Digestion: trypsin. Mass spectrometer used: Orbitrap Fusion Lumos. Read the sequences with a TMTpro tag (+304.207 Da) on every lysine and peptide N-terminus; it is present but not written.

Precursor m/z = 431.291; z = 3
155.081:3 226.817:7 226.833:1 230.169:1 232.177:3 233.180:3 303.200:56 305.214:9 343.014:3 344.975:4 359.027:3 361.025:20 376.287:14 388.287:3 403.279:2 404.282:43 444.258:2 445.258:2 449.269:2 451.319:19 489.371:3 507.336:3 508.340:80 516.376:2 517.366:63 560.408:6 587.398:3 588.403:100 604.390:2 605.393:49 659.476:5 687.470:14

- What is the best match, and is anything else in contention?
  VIAVPGK
Match confidence: 98%

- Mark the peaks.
  - 155.08: internal PG
- 303.20: y3^2
- 305.21: cleaved tag
- 376.29: a1
- 404.28: b1
- 451.32: y1
- 489.37: a2
- 508.34: y2
- 517.37: b2
- 560.41: a3
- 588.40: b3
- 605.39: y3
- 659.48: a4
- 687.47: b4

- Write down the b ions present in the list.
  b1, b2, b3 and b4.

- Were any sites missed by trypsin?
  No, none.

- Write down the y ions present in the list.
  y1, y2 and y3.